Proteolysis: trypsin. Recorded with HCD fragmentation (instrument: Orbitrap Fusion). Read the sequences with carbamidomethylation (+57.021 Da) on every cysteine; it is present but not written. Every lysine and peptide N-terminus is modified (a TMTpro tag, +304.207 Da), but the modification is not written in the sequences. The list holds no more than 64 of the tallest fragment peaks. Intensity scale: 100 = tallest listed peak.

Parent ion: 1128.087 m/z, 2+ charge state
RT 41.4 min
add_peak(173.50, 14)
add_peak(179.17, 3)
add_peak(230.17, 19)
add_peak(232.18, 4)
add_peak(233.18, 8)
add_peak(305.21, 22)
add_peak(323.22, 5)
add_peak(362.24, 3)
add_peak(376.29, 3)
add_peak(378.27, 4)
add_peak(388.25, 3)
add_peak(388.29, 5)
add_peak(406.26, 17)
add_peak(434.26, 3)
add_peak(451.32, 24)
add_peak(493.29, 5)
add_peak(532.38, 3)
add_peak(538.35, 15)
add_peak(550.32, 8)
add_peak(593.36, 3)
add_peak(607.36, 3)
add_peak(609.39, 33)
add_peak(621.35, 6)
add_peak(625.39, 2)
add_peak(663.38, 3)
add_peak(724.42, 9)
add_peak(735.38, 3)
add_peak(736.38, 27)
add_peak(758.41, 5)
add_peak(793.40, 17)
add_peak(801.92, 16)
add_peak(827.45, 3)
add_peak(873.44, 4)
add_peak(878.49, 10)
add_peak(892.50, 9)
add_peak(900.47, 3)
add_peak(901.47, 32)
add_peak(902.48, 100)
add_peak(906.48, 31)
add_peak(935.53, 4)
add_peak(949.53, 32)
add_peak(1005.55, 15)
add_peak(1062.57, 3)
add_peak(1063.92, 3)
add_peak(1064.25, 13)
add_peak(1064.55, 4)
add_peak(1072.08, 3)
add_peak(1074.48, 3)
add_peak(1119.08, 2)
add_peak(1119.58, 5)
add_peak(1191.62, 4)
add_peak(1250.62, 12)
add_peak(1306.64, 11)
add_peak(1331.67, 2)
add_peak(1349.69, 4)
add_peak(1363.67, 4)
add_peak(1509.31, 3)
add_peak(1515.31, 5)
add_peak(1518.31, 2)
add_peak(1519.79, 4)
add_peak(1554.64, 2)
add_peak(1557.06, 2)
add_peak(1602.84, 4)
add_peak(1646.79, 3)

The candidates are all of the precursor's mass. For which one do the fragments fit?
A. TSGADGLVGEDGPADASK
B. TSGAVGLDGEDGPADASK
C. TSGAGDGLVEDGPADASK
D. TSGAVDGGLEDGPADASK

A (TSGADGLVGEDGPADASK).

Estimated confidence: 99%
Explained peaks: tag ion = 305.21 | a1 = 378.27 | b1 = 406.26 | y1 = 451.32 | b2 = 493.29 | y2 = 538.35 | b3 = 550.32 | a4 = 593.36 | y3 = 609.39 | b4 = 621.35 | y4 = 724.42 | b5 = 736.38 | b6 = 793.40 | a7 = 878.49 | y6 = 892.50 | b7 = 906.48 | y7 = 949.53 | b8 = 1005.55 | b9 = 1062.57 | y8 = 1064.55 | precursor-H2O++ = 1119.08 | precursor-NH3++ = 1119.58 | b10 = 1191.62 | y10 = 1250.62 | b11 = 1306.64 | y11-H2O = 1331.67 | y11 = 1349.69 | b12 = 1363.67 | y13 = 1519.79 | b15 = 1646.79